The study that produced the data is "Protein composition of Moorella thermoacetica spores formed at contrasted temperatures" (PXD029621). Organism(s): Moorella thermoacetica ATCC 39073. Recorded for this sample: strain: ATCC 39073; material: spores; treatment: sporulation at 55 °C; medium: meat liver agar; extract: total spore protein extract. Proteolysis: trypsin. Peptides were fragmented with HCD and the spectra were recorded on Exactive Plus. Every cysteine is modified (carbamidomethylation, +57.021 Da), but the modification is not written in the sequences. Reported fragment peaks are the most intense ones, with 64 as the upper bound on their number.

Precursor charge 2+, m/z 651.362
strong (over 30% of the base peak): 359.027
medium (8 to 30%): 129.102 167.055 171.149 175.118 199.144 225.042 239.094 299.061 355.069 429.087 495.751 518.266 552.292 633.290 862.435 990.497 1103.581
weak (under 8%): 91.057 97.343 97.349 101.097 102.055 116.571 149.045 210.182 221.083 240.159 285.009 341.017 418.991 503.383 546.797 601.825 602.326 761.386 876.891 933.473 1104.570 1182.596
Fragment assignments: 175.118 [y1] | 518.266 [y5] | 633.290 [y6] | 761.386 [y7] | 862.435 [y8] | 933.473 [y9] | 990.497 [y10] | 495.751 [y10++] | 1103.581 [y11] | 552.292 [y11++] | 601.825 [y12++] | 199.144 [b2] | 171.149 [a2]
Call: VVLGATKDQGGTR (0.99)
Elemental formula: C54H96N18O19 | Calculated monoisotopic mass: 1300.7099 Da | Explained intensity: 40% | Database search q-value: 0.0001 | Organism: Moorella thermoacetica | Observed mass: 1300.709 Da | Residues the ladder does not order: Q9-T12